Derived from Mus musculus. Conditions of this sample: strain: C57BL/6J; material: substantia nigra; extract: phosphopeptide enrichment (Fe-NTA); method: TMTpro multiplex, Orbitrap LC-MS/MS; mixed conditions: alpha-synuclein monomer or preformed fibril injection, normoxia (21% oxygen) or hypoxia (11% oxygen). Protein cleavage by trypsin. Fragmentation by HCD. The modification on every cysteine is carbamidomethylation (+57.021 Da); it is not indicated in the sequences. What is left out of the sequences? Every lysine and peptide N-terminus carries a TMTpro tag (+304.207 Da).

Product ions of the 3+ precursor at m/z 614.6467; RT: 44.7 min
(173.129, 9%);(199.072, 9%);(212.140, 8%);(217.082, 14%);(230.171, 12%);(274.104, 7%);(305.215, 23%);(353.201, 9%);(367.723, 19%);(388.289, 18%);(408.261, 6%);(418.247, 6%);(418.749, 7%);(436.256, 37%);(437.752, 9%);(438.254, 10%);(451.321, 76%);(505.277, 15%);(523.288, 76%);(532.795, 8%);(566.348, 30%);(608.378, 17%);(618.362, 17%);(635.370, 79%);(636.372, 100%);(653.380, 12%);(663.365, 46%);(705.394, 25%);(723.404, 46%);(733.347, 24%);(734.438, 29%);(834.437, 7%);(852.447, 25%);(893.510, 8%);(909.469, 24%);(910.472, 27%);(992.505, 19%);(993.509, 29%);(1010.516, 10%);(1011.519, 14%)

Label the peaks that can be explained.
m/z 451.321: y1+
m/z 566.348: y2+
m/z 733.347: y3+
m/z 436.256: b1+
m/z 523.288: b2+
m/z 636.372: b3+
m/z 723.404: b4+
m/z 852.447: b5+
m/z 909.469: b6+
m/z 1010.516: b7+
m/z 635.370: y3-H3PO4+
m/z 734.438: y4-H3PO4+
m/z 367.723: y4-H3PO4++
m/z 418.247: y5-H3PO4++
m/z 505.277: b2-H2O+
m/z 618.362: b3-H2O+
m/z 705.394: b4-H2O+
m/z 834.437: b5-H2O+
m/z 992.505: b7-H2O+
m/z 408.261: a1+
m/z 608.378: a3+
m/z 199.072: int. SE-H2O
m/z 217.082: int. SE
m/z 274.104: int. SEG
m/z 305.215: whole tag
m/z 418.749: y5-H3PO4++ isotope
m/z 910.472: b6+ isotope

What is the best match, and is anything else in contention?
  MSISEGTVS(+79.97)DK - high

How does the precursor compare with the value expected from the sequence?
Against the calculated m/z of 614.6452, the error is +2.4 ppm.

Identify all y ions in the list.
y1, y2 and y3.

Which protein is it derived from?
Microtubule-associated protein 1B (Map1b, P14873), residues 1515 to 1525.

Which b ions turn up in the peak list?
b1, b2, b3, b4, b5, b6 and b7.